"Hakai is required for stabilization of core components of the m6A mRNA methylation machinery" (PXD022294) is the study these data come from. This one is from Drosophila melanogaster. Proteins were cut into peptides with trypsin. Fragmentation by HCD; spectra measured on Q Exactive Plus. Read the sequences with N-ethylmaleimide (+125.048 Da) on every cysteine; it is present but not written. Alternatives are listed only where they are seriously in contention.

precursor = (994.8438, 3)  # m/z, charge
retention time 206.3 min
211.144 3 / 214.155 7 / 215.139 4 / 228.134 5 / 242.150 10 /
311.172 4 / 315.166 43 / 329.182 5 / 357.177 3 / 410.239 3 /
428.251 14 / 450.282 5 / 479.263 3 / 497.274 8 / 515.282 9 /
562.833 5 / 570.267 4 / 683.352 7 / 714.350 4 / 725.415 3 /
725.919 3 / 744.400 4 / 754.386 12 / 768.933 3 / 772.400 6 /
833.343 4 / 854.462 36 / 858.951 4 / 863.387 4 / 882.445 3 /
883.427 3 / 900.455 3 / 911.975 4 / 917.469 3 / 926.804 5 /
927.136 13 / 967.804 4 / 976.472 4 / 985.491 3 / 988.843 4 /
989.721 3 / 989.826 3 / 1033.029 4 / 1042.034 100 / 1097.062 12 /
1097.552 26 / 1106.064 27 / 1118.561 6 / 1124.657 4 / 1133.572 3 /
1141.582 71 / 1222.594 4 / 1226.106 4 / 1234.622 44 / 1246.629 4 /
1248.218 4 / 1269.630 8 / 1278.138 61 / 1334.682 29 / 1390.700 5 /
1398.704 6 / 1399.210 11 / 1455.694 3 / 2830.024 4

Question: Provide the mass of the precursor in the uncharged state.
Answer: 2981.510 Da [(m/z − 1.00728) × 3].

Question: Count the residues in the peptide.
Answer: Number of residues: 25.

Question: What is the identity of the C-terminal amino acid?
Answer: R, arginine.

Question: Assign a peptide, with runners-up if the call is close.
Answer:
* SVQLSWAQPYDGNSPLDRYIIEFKR, 99%

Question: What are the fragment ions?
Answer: 211.14 is internal-PL, 214.16 is internal-QL-28, 228.13 is internal-VQ, 242.15 is internal-QL, 311.17 is internal-QLS-18, 315.17 is b3, 329.18 is internal-QLS, 410.24 is b4-18, 428.25 is b4, 450.28 is y3, 497.27 is b5-18, 515.28 is b5, 562.83 is y8^2, 683.35 is b6-18, 725.42 is y11^2, 725.92 is y11^2 isotope, 744.40 is a7, 754.39 is b7-18, 768.93 is y12^2, 772.40 is b7, 854.46 is y14^2, 882.45 is b8-18, 883.43 is b8-17, 900.46 is b8, 911.98 is y15^2, 988.84 is precursor-18^3, 1033.03 is y17-18^2, 1042.03 is y17^2, 1097.06 is y18-18^2, 1097.55 is y18-17^2, 1106.06 is y18^2, 1124.66 is y8, 1141.58 is y19^2, 1226.11 is y20-17^2, 1234.62 is y20^2, 1269.63 is y21-17^2, 1278.14 is y21^2, 1334.68 is y22^2, 1398.70 is y23^2, 1399.21 is y23^2 isotope

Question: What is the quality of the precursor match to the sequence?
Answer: Compared with the calculated m/z (994.8418), the error amounts to +2.0 ppm.

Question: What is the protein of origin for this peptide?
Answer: Cell adhesion molecule Dscam1 (Dscam1, Q0E9H9), residues 926 to 950 (shared; other genes: 1).

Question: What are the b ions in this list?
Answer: b3, b4, b5, b7 and b8.

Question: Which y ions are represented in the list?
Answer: y3, y8, y11, y12, y14, y15, y17, y18, y19, y20, y21, y22 and y23.